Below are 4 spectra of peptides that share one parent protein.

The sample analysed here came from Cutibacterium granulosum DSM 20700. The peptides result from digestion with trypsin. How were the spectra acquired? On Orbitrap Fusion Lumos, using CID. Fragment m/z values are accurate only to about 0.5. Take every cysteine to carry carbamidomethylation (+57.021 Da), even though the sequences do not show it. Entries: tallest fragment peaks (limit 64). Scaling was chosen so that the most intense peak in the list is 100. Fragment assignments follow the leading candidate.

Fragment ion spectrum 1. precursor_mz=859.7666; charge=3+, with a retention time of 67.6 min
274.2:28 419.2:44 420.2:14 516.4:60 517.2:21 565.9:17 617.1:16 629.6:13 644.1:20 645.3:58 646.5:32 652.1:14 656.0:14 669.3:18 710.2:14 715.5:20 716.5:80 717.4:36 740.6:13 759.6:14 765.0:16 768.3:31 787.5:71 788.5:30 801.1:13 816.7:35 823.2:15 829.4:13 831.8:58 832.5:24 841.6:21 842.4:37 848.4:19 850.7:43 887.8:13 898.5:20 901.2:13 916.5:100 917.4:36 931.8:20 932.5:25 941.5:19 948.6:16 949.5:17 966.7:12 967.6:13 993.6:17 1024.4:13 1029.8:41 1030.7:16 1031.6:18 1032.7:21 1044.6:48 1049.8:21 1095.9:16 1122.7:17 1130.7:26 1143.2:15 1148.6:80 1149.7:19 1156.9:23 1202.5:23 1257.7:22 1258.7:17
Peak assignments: 274.2 y2, 516.4 y4, 517.2 y4 iso1, 565.9 b12-H2O++, 645.3 y5, 646.5 y5 iso1, 652.1 b14-H2O++, 715.5 y13++, 716.5 y6, 717.4 y6 iso1, 765.0 y14++, 787.5 y7, 788.5 y7 iso1, 831.8 b17++, 898.5 y8-H2O, 916.5 y8, 917.4 y8 iso1, 931.8 b19++, 948.6 b10, 1031.6 b21++ or b11-H2O, 1148.6 b12, 1149.7 b12 iso1, 1202.5 b24++, 1257.7 y11, 1258.7 y11 iso1
Peptide: FTGSAGNLEATVTANNLEAAEEIVR (prob. 99%)

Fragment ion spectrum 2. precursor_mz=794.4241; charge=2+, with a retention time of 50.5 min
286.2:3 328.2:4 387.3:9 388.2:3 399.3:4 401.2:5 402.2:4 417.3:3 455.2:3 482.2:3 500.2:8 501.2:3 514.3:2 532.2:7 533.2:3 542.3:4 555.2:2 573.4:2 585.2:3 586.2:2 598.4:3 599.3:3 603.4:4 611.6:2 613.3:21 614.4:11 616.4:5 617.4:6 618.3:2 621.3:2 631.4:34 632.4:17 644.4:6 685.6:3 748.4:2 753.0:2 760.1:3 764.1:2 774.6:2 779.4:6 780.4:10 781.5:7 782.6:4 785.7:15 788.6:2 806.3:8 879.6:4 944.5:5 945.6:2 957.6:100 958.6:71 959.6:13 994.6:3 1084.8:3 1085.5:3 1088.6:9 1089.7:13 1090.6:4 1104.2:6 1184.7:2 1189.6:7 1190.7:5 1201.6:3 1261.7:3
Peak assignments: 328.2 b3, 387.3 y3, 388.2 y3 iso1, 399.3 b4, 482.2 b5-H2O, 500.2 b5, 501.2 b5 iso1, 573.4 y5, 603.4 a6, 613.3 b6-H2O, 614.4 b6-H2O iso1, 631.4 b6, 632.4 b6 iso1, 644.4 y6, 785.7 precursor-H2O++, 944.5 b9, 945.6 b9 iso1, 957.6 y9, 958.6 y9 iso1, 1088.6 y10, 1189.6 y11, 1190.7 y11 iso1, 1201.6 b12
Peptide: IVDATMPSEASVIVR (prob. 99%)

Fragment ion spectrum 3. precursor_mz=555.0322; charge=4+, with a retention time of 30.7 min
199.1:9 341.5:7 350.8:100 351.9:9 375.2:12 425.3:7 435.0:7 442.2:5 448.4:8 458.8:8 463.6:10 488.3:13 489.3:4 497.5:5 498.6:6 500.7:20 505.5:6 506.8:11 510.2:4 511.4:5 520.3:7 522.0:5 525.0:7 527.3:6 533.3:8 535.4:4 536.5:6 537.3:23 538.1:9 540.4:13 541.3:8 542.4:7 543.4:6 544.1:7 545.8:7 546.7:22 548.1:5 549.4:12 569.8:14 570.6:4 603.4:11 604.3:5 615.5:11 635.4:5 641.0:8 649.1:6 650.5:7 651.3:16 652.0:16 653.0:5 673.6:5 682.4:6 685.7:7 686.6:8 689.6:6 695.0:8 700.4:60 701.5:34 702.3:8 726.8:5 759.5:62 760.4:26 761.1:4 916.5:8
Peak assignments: 350.8 y6++, 375.2 y3, 458.8 y8++, 488.3 y4, 489.3 y4 iso1, 506.8 b14+++, 540.4 y9++, 569.8 b11++, 603.4 y5, 604.3 y5 iso1, 651.3 b12++, 682.4 y6-H2O, 695.0 b13++, 700.4 y6, 701.5 y6 iso1, 759.5 b14++, 916.5 y8
Peptide: KAGTSHAPQM[+15.9949]LYSEPDLTVR (prob. 99%)

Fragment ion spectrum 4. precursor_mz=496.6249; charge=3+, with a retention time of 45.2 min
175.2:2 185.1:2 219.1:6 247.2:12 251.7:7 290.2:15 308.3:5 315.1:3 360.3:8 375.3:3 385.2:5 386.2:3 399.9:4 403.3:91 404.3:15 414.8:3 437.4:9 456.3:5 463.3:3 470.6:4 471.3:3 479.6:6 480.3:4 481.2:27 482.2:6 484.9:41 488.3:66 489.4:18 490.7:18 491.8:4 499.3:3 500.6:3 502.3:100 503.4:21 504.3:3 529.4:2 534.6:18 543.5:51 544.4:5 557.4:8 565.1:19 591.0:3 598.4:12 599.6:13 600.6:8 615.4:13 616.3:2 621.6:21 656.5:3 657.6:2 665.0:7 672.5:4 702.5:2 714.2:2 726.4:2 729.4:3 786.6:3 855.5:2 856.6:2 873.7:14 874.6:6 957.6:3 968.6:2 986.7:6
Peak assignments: 175.2 y1, 251.7 y4++, 290.2 y2, 375.3 b3, 403.3 y3, 404.3 y3 iso1, 437.4 b9++, 484.9 b10-H2O++, 488.3 b4, 489.4 b4 iso1, 490.7 precursor-H2O+++, 502.3 y4, 503.4 y4 iso1, 534.6 b11-H2O++, 543.5 b11++, 557.4 y11++ or a5, 598.4 y5-NH3, 599.6 b12++, 615.4 y5, 616.3 y5 iso1, 672.5 b6, 702.5 y6, 729.4 b7, 786.6 b8, 855.5 b9-H2O, 873.7 b9, 874.6 b9 iso1, 968.6 b10-H2O, 986.7 b10
Peptide: KVFLPSGGSLVIDR (prob. 99%)

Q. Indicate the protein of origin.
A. Ribonuclease E (H641_06780, U1F9C3).

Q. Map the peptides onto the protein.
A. IVDATMPSEASVIVR (742-756), KAGTSHAPQMLYSEPDLTVR (784-803), KVFLPSGGSLVIDR (874-887), FTGSAGNLEATVTANNLEAAEEIVR (901-925).

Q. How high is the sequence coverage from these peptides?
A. 74 of 1048 amino acid residues (7%).